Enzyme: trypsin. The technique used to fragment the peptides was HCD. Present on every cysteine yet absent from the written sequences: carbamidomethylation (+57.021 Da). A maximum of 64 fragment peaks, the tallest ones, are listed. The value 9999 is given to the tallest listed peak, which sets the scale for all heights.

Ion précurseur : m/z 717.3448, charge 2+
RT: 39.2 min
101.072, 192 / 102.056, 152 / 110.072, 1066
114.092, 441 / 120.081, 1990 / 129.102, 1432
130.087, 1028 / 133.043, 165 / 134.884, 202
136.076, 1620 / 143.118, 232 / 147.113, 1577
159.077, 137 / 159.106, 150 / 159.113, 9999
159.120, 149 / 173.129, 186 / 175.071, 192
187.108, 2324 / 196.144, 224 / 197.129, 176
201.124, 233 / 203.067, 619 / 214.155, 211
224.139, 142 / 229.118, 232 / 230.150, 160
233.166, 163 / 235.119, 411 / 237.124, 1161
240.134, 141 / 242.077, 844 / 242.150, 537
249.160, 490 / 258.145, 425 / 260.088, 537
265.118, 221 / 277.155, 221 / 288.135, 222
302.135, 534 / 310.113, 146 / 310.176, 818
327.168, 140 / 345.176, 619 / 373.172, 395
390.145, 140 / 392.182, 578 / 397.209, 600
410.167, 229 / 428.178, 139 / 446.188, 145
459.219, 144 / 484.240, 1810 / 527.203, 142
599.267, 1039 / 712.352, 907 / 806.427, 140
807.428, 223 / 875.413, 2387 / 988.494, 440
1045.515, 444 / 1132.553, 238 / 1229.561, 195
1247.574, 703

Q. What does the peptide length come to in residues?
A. Residue count: 13.

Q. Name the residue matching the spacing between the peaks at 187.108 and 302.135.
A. A residue mass of 115.027, that of aspartate (D), matches the observed gap of 115.027.

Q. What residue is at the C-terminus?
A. Lysine, i.e. K.

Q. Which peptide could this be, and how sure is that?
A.
- SVDSGIYLDSSYK: 0.99

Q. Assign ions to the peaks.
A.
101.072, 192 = unassigned / 102.056, 152 = unassigned / 110.072, 1066 = unassigned
114.092, 441 = unassigned / 120.081, 1990 = unassigned / 129.102, 1432 = y1-H2O
130.087, 1028 = y1-NH3 / 133.043, 165 = unassigned / 134.884, 202 = unassigned
136.076, 1620 = Imm-Y / 143.118, 232 = unassigned / 147.113, 1577 = y1
159.077, 137 = unassigned / 159.106, 150 = unassigned / 159.113, 9999 = a2
159.120, 149 = unassigned / 173.129, 186 = unassigned / 175.071, 192 = internal-SS
187.108, 2324 = b2 / 196.144, 224 = unassigned / 197.129, 176 = unassigned
201.124, 233 = internal-LD-CO / 203.067, 619 = internal-DS / 214.155, 211 = unassigned
224.139, 142 = unassigned / 229.118, 232 = internal-LD / 230.150, 160 = unassigned
233.166, 163 = unassigned / 235.119, 411 = unassigned / 237.124, 1161 = unassigned
240.134, 141 = internal-SGI-H2O / 242.077, 844 = internal-DSG-H2O / 242.150, 537 = unassigned
249.160, 490 = internal-IY-CO / 258.145, 425 = internal-SGI / 260.088, 537 = internal-DSG
265.118, 221 = unassigned / 277.155, 221 = internal-IY / 288.135, 222 = unassigned
302.135, 534 = b3 / 310.113, 146 = unassigned / 310.176, 818 = y2
327.168, 140 = unassigned / 345.176, 619 = unassigned / 373.172, 395 = internal-DSGI
390.145, 140 = unassigned / 392.182, 578 = internal-YLD / 397.209, 600 = y3
410.167, 229 = unassigned / 428.178, 139 = b5-H2O / 446.188, 145 = b5
459.219, 144 = unassigned / 484.240, 1810 = y4 / 527.203, 142 = unassigned
599.267, 1039 = y5 / 712.352, 907 = y6 / 806.427, 140 = unassigned
807.428, 223 = unassigned / 875.413, 2387 = y7 / 988.494, 440 = y8
1045.515, 444 = y9 / 1132.553, 238 = y10 / 1229.561, 195 = y11-H2O
1247.574, 703 = y11

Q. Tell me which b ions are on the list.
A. b2, b3 and b5.

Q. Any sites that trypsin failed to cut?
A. It has none.

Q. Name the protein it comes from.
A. Caspase-3 (Casp3, P70677), residues 26 to 38.

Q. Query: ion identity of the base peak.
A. The ion observed at m/z 159.113 is a2. It represents the first 2 residues (SV), charge 1+, minus CO.